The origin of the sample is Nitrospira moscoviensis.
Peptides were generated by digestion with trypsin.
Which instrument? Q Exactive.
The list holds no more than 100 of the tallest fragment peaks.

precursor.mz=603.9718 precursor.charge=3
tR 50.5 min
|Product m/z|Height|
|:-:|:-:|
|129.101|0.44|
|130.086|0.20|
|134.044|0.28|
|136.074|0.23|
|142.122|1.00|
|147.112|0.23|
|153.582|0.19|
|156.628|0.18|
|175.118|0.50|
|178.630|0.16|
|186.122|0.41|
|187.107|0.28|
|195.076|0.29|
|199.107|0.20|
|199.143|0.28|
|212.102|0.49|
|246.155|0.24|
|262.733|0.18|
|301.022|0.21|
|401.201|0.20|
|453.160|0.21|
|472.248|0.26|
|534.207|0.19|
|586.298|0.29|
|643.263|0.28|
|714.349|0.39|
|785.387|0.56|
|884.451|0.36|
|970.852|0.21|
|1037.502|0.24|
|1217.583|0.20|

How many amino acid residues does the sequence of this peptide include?
It contains 17 residues.

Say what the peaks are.
175.118 is y1 +R, 246.155 is y2 +A, 472.248 is y4 +PE, 714.349 is y6 +QN, 785.387 is y7 +A, 884.451 is y8 +V, 643.263 is b6, 186.122 is a2

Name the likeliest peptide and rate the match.
NVQDGEAIVVAQNPEAR [99%]

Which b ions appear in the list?
b6.

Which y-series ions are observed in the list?
y1, y2, y4, y6, y7 and y8.